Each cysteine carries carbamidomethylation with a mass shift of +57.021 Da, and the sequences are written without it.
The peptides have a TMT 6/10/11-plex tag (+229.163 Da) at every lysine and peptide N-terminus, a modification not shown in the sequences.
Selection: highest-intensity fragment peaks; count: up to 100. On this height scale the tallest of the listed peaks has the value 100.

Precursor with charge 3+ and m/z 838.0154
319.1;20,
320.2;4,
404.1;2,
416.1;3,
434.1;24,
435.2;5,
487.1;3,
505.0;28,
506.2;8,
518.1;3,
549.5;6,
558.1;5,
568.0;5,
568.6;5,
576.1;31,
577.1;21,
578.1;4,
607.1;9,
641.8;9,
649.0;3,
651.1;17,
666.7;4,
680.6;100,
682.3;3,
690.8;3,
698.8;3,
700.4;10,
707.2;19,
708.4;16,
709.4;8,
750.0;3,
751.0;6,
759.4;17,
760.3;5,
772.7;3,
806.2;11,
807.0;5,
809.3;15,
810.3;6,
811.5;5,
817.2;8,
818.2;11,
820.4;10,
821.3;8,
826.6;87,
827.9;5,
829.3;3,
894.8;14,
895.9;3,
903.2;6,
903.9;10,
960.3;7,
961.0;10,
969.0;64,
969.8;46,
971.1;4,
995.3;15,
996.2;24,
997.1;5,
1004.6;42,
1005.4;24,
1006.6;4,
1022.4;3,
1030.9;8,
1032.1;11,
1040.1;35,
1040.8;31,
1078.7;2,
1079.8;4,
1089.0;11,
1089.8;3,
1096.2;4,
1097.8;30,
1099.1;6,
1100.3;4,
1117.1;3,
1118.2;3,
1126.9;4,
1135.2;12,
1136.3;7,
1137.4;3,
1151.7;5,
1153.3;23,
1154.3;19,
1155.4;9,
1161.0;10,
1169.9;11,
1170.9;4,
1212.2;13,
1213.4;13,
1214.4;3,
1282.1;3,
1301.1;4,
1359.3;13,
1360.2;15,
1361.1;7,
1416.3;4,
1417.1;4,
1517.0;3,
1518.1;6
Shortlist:
1. QCSGFCENFGTCQMAADGSR	99%
Formula: C97[13C]4H155N30[15N]O36S4 | Calculated mass: 2511.0238 Da | Intensity explained: 42% | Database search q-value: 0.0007 | Neutral mass: 2511.024 Da
Peak identities:
319.1 y3
416.1 y4-H2O
434.1 y4
435.2 y4 iso1
487.1 y5-H2O
505.0 y5
518.1 b2
558.1 y6-H2O
576.1 y6
641.8 y12-H2O²⁺
651.1 y12²⁺
707.2 y7
759.4 b11²⁺
809.3 b5
810.3 b5 iso1
817.2 y8-H2O
818.2 y8-NH3
969.0 b14²⁺
995.3 y9
1004.6 b15²⁺
1030.9 b16-H2O²⁺
1040.1 b16²⁺
1096.2 y10
1097.8 b17²⁺
1153.3 y11
1154.3 y11 iso1
1169.9 b19²⁺
1212.2 b8
1213.4 b8 iso1
1359.3 b9

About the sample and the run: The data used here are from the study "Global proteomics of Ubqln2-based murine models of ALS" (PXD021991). Species listed for the study: Homo sapiens and Mus musculus. Conditions of this sample: material: hippocampus; tmt channels: Ubqln2 knockout and wild type littermates mixed; method: TMT10-plex SPS-MS3, Orbitrap Fusion; fraction: 12. Protein digestion was performed with trypsin. Method used for fragmentation: CID. Fragment m/z values are accurate only to about 0.5.